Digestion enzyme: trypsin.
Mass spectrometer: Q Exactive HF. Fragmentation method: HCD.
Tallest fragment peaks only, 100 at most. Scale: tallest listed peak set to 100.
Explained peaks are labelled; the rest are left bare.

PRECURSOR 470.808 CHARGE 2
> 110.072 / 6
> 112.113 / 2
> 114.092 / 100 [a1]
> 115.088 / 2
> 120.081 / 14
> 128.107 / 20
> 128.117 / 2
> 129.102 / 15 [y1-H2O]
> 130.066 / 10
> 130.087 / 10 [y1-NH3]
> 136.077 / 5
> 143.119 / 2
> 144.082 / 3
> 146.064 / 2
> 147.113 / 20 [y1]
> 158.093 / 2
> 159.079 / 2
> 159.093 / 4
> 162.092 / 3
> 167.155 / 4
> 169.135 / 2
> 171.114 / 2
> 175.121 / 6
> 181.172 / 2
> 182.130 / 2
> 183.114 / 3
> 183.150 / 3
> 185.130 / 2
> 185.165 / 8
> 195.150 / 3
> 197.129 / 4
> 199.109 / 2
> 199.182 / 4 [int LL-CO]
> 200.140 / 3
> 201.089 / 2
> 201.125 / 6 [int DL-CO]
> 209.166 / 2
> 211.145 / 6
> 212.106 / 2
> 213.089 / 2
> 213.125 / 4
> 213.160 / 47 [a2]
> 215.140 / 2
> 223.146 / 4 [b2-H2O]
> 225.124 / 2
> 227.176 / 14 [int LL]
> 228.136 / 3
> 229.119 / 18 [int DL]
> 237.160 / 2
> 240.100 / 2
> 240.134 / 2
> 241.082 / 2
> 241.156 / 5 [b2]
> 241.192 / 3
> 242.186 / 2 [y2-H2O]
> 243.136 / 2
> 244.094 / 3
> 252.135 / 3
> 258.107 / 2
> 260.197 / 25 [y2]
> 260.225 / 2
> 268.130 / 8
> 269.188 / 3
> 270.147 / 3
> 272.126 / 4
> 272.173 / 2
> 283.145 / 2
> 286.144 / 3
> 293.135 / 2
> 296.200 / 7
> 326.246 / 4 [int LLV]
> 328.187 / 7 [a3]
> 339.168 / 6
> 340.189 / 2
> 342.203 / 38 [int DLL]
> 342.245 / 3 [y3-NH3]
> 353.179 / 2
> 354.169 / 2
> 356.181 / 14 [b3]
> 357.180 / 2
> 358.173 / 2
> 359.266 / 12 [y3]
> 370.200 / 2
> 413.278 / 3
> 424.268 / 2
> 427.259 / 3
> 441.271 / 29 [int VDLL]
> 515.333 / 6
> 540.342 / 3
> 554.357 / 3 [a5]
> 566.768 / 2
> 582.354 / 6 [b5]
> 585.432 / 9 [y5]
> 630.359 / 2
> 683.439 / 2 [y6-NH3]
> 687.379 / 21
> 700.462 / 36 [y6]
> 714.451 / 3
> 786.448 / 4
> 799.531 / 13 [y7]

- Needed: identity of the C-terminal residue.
  K, that is, lysine.

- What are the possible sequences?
  (ac)-VVDLLVIK
Probability correct: 0.85
Other candidates: another sequence or form - 0.15

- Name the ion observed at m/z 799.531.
  The ion y7 accounts for m/z 799.531: the last 7 residues (VDLLVIK), charge 1+.